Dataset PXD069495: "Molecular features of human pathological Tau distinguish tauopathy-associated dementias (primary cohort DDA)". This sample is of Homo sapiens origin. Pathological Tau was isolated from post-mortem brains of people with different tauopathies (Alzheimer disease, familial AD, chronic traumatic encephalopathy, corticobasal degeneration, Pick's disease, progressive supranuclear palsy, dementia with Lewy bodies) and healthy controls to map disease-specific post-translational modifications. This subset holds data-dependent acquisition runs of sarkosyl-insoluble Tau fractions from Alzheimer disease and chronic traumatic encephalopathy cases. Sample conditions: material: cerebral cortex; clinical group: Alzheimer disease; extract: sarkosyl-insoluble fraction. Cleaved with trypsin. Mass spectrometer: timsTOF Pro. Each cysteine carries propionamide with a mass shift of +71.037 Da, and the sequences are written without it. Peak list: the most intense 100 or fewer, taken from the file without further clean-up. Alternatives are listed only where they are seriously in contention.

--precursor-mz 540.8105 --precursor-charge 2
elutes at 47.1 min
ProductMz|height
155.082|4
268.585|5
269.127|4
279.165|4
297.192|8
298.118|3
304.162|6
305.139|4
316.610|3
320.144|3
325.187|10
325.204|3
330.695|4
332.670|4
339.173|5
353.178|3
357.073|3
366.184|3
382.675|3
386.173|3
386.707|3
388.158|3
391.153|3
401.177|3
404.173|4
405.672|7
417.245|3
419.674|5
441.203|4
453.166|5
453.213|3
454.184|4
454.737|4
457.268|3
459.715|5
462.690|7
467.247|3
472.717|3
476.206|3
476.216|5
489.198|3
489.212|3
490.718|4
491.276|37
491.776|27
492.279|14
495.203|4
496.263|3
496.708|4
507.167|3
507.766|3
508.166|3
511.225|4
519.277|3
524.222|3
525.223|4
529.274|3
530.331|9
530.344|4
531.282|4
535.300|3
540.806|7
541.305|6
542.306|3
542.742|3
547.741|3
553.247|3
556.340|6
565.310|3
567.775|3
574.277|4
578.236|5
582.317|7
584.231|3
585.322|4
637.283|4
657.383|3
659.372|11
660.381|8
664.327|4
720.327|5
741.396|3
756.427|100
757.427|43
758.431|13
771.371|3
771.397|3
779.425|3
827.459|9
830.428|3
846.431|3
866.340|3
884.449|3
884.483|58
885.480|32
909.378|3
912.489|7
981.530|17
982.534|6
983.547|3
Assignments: 304.16 (y(2)) | 417.25 (y(3)) | 530.33 (y(4)) | 659.37 (y(5)) | 756.43 (y(6)) | 827.46 (y(7)) | 884.48 (y(8)) | 981.53 (y(9)) | 491.28 (y(9)(2+)) | 325.19 (b(4)) | 297.19 (a(4)) | 540.81 (precursor(2+)) | 155.08 (int. PG) | 582.32 (int. PELLE) | 491.78 (y(9)(2+) 13C) | 492.28 (y(9)(2+) 13C2) | 541.31 (precursor(2+) 13C) | 757.43 (y(6) 13C) | 758.43 (y(6) 13C2) | 885.48 (y(8) 13C) | 982.53 (y(9) 13C)
Possible identities:
1. VPGAPELLER: confident, 99%
Modified residues: none
Precursor error: +8.3 ppm
Explained intensity: 59%
Backbone bonds with an ion: 8 of 9
Specificity: one end was not made by the enzyme